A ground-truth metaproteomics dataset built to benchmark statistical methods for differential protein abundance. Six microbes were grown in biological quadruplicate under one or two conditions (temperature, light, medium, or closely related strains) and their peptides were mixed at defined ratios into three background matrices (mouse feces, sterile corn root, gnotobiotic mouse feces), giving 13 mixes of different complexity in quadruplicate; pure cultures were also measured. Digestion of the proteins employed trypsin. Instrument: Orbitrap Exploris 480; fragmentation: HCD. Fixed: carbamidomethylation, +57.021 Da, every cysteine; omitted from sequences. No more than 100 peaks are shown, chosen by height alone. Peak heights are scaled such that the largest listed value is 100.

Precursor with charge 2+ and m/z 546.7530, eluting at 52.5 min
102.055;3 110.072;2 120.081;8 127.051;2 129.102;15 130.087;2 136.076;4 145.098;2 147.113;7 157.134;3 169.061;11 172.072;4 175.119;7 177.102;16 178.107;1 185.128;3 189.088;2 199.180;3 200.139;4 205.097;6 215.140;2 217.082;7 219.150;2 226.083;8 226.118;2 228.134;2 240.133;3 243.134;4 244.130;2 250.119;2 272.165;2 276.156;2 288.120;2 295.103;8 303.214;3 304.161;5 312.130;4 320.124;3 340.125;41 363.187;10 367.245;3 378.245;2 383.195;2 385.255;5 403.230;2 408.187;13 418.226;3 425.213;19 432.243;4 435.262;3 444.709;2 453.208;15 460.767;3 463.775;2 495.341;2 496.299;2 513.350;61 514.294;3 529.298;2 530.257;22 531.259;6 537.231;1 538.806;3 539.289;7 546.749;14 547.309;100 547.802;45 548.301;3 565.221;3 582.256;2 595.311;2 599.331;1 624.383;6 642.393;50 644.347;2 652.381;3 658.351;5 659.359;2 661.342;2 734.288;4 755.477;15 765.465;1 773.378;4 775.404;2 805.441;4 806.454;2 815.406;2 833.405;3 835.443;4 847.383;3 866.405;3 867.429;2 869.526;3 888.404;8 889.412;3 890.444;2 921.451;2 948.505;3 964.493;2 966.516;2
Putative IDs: {"GFDDKPEER": "fairly confident"}
Calculated monoisotopic mass: 1091.4884 Da
Share of listed intensity explained: 16%
Bond coverage: 6 of 8
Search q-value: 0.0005
Precursor neutral mass: 1091.491 Da
Order not shown by the fragments: G1-F2, P6-E7
Fragment ions:
Imm-E 102.06
Imm-F 120.08
y1 175.12
a2 177.10
a2 iso1 178.11
b2 205.10
y2 304.16
b3 320.12
y7++ 444.71
y4 530.26
y4 iso1 531.26
precursor++ 546.75
y5 658.35
y5 iso1 659.36
y6 773.38
y7 888.40
y7 iso1 889.41